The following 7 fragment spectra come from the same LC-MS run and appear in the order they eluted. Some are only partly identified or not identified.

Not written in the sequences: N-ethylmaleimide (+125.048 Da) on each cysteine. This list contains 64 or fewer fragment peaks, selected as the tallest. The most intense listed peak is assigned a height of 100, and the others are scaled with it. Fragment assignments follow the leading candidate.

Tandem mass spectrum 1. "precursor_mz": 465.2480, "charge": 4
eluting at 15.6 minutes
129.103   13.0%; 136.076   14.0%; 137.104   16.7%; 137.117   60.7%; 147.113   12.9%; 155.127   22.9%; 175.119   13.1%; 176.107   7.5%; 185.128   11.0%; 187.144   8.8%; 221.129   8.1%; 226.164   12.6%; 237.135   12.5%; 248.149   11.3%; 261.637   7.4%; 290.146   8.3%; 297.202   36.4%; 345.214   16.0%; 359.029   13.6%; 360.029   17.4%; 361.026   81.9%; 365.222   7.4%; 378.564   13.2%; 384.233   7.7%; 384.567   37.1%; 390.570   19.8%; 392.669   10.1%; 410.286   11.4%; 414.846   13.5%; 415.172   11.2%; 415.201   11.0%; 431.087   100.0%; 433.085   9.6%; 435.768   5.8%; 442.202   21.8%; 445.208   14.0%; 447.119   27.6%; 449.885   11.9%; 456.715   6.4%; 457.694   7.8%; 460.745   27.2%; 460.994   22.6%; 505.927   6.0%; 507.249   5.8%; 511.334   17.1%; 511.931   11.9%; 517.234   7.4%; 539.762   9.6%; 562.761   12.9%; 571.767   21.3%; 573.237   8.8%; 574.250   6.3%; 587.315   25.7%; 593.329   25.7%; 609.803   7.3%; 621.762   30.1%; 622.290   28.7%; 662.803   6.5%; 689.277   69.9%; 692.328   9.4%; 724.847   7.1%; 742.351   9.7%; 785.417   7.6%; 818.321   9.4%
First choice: no reliable match

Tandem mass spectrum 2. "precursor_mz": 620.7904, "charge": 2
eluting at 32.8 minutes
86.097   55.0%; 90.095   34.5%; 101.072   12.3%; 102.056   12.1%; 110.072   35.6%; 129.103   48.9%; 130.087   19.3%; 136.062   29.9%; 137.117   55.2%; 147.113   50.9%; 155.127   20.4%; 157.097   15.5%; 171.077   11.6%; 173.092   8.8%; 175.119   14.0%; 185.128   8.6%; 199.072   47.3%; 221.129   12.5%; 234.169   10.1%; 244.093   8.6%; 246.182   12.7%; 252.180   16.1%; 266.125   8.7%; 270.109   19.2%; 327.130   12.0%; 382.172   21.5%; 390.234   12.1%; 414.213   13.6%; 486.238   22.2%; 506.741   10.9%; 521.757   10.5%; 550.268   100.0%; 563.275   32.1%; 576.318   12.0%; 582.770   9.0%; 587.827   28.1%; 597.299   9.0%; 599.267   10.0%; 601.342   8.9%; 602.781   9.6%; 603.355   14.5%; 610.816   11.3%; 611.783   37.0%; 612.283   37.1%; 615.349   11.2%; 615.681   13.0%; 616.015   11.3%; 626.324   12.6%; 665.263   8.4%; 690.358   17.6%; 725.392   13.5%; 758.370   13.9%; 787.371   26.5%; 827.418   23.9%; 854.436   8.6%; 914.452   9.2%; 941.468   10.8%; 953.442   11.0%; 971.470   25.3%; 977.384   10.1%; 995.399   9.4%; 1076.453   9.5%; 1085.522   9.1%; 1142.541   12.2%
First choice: unassigned

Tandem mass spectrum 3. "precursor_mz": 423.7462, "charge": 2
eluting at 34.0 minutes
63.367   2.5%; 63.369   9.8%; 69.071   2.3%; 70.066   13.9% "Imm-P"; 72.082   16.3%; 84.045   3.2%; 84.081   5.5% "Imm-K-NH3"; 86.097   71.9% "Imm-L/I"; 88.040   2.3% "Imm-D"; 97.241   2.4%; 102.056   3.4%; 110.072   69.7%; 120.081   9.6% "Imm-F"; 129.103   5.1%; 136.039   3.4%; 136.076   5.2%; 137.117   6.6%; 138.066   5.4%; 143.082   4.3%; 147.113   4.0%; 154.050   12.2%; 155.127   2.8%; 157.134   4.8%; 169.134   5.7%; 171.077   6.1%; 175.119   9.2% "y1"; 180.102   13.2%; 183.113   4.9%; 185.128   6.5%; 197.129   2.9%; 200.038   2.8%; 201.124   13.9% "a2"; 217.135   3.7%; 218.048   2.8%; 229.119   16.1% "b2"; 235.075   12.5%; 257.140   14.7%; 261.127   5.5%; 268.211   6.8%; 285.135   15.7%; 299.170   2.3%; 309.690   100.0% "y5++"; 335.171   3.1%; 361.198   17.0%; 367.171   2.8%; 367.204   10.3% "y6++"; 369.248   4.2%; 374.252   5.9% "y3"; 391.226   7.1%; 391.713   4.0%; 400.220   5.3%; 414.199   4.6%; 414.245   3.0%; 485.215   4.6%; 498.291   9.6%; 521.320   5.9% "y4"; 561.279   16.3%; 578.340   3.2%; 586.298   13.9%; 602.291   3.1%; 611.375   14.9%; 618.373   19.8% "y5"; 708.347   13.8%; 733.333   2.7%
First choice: IDPFAKR
Confidence: medium

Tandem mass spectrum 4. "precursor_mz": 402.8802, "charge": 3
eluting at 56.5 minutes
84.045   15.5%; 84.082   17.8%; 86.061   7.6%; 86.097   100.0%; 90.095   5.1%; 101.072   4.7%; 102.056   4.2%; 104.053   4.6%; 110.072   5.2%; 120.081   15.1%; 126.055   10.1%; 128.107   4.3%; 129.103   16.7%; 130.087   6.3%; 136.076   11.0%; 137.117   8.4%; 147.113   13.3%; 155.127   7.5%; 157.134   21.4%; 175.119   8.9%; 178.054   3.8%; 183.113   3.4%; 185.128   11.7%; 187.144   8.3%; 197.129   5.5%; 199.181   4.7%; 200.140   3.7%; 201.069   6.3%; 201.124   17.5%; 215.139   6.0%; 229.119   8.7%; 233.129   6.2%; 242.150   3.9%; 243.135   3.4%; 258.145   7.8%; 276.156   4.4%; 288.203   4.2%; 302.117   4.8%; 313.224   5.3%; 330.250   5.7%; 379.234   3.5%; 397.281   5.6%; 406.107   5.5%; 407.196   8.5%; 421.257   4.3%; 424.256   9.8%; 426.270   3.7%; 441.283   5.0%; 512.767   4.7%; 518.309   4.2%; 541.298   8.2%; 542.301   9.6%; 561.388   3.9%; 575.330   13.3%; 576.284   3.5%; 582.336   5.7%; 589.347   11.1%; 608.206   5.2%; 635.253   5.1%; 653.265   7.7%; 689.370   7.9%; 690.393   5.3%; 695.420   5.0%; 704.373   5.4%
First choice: no reliable match

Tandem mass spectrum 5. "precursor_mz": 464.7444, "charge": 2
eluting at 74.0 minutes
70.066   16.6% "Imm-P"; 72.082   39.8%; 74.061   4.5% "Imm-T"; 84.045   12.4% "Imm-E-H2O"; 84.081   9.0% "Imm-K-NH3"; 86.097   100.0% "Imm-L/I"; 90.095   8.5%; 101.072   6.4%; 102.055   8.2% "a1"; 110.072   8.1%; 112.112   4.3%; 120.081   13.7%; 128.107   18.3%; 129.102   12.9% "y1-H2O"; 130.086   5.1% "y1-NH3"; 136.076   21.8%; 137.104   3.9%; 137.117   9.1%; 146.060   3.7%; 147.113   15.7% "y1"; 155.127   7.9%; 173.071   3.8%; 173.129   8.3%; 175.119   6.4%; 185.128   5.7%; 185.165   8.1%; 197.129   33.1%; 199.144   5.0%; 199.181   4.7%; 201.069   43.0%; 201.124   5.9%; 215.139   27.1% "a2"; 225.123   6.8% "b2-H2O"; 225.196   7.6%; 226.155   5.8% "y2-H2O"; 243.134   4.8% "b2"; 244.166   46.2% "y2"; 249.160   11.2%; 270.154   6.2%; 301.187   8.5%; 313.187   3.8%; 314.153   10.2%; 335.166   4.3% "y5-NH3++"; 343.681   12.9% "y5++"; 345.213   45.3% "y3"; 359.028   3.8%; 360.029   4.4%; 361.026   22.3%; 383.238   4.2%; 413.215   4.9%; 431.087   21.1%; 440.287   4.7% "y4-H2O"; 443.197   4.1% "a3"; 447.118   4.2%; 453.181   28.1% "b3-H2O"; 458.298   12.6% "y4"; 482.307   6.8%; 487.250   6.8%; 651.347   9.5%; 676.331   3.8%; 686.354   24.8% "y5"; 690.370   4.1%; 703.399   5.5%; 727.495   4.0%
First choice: ELCITPK
Confidence: fairly high
Precursor error: +0.7 ppm
Taxon: Drosophila melanogaster
Residues the ladder does not order: E1-L2

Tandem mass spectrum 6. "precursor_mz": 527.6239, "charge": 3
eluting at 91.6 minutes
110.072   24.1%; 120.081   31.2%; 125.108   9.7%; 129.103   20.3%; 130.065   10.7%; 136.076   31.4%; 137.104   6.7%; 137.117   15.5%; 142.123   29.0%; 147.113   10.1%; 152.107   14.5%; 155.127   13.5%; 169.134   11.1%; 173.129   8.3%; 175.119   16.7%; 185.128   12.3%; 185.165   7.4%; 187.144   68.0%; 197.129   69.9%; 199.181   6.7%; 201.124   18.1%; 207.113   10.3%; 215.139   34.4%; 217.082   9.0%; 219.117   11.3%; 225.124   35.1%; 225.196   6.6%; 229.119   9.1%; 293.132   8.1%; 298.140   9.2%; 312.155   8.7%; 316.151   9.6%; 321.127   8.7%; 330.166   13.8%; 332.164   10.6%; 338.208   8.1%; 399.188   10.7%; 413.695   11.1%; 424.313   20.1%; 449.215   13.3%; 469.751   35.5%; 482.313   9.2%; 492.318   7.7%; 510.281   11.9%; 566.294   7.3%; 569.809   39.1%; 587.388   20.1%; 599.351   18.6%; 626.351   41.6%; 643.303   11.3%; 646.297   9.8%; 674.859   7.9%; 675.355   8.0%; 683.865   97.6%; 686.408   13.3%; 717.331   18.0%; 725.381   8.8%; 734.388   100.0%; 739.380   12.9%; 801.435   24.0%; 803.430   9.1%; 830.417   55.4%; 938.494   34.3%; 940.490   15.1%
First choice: not identified

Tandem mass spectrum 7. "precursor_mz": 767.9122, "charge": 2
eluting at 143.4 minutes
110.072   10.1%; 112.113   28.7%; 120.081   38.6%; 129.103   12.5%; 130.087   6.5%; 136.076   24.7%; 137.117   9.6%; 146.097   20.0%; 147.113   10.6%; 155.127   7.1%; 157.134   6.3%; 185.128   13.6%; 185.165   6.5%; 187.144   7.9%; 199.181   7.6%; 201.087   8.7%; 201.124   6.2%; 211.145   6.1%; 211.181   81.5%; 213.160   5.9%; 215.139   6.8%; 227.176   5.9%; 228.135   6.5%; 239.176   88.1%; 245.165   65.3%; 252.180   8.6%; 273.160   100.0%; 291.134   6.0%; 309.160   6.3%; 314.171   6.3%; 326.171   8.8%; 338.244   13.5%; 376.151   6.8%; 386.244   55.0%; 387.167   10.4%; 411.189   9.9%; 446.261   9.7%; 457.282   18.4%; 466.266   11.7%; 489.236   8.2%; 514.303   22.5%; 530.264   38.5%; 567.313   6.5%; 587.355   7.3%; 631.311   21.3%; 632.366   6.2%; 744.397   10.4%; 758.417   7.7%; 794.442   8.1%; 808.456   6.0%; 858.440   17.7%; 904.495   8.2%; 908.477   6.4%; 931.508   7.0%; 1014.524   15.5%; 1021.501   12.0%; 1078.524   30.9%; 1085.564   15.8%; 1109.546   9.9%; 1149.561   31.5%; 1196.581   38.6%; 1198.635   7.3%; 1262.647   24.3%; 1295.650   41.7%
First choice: unknown

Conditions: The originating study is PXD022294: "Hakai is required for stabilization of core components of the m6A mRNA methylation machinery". Sample origin: Drosophila melanogaster. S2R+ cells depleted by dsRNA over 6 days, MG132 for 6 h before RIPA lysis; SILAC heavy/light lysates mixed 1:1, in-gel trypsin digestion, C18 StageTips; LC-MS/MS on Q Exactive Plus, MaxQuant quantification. Sample conditions: strain: S2R+; material: cells; silac mix: Hakai knockdown (heavy) vs lacZ control knockdown (light), forward. The proteins were cleaved with trypsin. Note that the data were acquired on Q Exactive Plus with HCD fragmentation.